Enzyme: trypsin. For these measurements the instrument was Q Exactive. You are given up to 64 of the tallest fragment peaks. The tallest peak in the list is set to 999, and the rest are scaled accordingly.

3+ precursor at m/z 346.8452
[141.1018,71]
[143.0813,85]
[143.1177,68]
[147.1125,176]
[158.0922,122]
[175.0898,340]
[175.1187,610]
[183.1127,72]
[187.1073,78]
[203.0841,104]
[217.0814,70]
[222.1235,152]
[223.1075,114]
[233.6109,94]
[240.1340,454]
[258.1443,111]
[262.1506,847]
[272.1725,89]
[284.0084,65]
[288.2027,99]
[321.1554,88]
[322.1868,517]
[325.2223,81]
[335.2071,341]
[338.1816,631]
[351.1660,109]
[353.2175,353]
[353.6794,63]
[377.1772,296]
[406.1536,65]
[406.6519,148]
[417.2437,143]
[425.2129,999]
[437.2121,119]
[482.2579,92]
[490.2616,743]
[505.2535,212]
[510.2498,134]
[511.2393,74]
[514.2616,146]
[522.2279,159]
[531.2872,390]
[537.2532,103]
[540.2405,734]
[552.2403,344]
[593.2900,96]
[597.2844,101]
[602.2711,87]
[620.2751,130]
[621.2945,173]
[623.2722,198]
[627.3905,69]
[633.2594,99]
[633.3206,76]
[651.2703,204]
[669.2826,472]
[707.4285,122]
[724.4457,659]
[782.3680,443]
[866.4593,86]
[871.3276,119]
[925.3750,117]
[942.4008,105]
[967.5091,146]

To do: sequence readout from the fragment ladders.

The precursor appears at m/z 346.8452 with charge 3+; its neutral mass is 1037.514 Da.

Take water plus a proton (19.018) as the start and read the y series from the C-terminus:
y1 175.1187: +156.1009 = R
y2 338.1816: +163.0629 = Y
y3 425.2129: +87.0313 = S
y4 540.2405: +115.0276 = D
y5 669.2826: +129.0421 = E
y6 782.3680: +113.0854 = L/I
Between the last y ion and the whole peptide (MH+): 256.15 = tentatively K + Q, order unknown

Reading, N- to C-terminus: (256.15 Da)LEDSYR (unresolved stretches are given as masses). Read L as L or I.

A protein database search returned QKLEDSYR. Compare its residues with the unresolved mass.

256.15 = QK (calculated 256.154)
The whole peptide comes to 1037.514 Da, against 1037.514 measured.

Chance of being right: 99%
Ions assigned:
425.2129	y3
540.2405	y4
338.1816	y2
175.1187	y1
669.2826	y5
240.1340	b2-17
782.3680	y6
353.2175	b3-17
651.2703	y5-18
522.2279	y4-18
158.0922	y1-17
597.2844	b5-17
482.2579	b4-17
321.1554	y2-17